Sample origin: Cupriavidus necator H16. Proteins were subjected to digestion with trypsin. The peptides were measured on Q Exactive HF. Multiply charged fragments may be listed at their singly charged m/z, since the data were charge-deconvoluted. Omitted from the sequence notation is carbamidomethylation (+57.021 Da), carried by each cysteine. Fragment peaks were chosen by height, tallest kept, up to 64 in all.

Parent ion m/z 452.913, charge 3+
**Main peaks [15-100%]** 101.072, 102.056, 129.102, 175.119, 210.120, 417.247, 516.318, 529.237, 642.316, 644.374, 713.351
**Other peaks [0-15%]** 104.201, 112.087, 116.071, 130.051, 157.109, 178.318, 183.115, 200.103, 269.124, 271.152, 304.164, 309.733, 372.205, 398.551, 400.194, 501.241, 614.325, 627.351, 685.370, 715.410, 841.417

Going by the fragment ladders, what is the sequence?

Neutral mass 1355.717 Da (precursor m/z 452.913, 3+).

y ladder as read from the C-terminus, with water plus a proton (19.018) as the base:
y1 175.119: +156.101 = R
y2 304.164: +129.045 = E
y3 417.247: +113.083 = L/I
y4 516.318: +99.071 = V
y5 644.374: +128.056 = Q
y6 715.410: +71.036 = A
Delta mass, final y ion to intact peptide (MH+): 641.31 = a gap, not read here

b-ion series, N-terminus onward, starting at 1.007 (a proton):
b2 271.152: +270.145 = tentatively N + R, order unknown
b3 400.194: +129.042 = E
b4 529.237: +129.043 = E
b5 642.316: +113.079 = L/I
b7 841.417: +199.101 = tentatively A + Q, order unknown

The steps fix [270.145 Da]EELAQVLER, where a mass stands for residues that they leave open. Leu and Ile weigh the same, so both are written L.

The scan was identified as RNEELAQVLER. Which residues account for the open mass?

270.145 = RN (calculated 270.144)
Whole peptide: calculated 1355.716 Da, measured 1355.717.

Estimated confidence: firm, 99%
Peak assignments: 175.119 = y1 | 304.164 = y2 | 417.247 = y3 | 516.318 = y4 | 644.374 = y5 | 715.410 = y6 | 271.152 = b2 | 400.194 = b3 | 529.237 = b4 | 642.316 = b5 | 841.417 = b7 | 157.109 = y1-H2O | 627.351 = y5-NH3 | 501.241 = a4 | 614.325 = a5 | 200.103 = int. AQ | 101.072 = Imm-Q | 102.056 = Imm-E | 112.087 = Imm-R-NH3